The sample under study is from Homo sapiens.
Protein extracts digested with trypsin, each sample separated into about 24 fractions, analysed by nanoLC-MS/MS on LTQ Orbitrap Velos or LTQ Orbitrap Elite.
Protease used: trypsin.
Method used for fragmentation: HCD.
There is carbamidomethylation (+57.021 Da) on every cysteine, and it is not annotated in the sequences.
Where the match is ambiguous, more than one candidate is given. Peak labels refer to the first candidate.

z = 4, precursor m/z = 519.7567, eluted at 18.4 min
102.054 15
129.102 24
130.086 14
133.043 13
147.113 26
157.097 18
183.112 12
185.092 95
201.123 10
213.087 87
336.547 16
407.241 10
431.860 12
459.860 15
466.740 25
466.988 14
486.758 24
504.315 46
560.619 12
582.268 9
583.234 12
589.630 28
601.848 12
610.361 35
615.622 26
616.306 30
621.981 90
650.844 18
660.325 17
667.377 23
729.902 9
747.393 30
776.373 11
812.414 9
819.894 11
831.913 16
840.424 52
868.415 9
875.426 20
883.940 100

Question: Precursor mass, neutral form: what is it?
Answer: Mass (neutral) 2074.998 Da, computed as (m/z − 1.00728) × 4.

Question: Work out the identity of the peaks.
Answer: 147.113 = y1 +K | 504.315 = y8²⁺ | 336.547 = y8³⁺ | 610.361 = y10²⁺ +PD | 407.241 = y10³⁺ | 667.377 = y11²⁺ +N | 747.393 = y12²⁺ +C | 840.424 = y14²⁺ +GE | 560.619 = y14³⁺ | 883.940 = y15²⁺ +S | 589.630 = y15³⁺ | 621.981 = y16³⁺ +P | 466.740 = y16⁴⁺ | 660.325 = y17³⁺ +D | 213.087 = b2 +PD | 583.234 = b6 | 129.102 = y1-H2O | 130.086 = y1-NH3 | 601.848 = y10-NH3²⁺ | 831.913 = y14-NH3²⁺ | 875.426 = y15-NH3²⁺ | 185.092 = a2 | 102.054 = imm. E | 133.043 = imm. C(cam) | 466.988 = y16⁴⁺ M+1

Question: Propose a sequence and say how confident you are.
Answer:
1) PDPSGECNPDLRLRGHQK	0.99